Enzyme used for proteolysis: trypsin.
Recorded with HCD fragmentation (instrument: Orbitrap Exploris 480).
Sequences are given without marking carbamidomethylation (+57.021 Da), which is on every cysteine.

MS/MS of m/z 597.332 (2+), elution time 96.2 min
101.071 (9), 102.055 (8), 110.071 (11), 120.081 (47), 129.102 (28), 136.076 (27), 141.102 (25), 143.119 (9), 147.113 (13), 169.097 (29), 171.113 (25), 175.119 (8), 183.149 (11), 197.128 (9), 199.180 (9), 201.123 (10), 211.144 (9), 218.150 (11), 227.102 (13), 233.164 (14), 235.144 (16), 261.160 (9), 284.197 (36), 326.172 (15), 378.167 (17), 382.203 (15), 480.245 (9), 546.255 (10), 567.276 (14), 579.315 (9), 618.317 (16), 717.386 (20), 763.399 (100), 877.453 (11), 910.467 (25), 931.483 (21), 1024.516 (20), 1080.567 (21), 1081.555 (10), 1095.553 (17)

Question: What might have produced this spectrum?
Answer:
#1 IGLFPVSFDAK	99%

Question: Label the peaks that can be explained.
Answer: {"Imm-F": 120.081, "y1-H2O": 129.102, "a2": 143.119, "y1": 147.113, "b2": 171.113, "internal PV": 197.128, "y2-NH3": 201.123, "y2": 218.150, "internal LF-CO": 233.164, "internal LF": 261.160, "b3": 284.197, "y7++": 382.203, "y4": 480.245, "internal PVSFD": 546.255, "y5": 567.276, "y7": 763.399, "y8": 910.467, "y10": 1080.567}

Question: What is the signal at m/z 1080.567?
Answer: The identity of the m/z 1080.567 peak is y10: the last 10 residues (GLFPVSFDAK), charge 1+.

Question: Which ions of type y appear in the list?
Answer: y1, y2, y4, y5, y7, y8 and y10.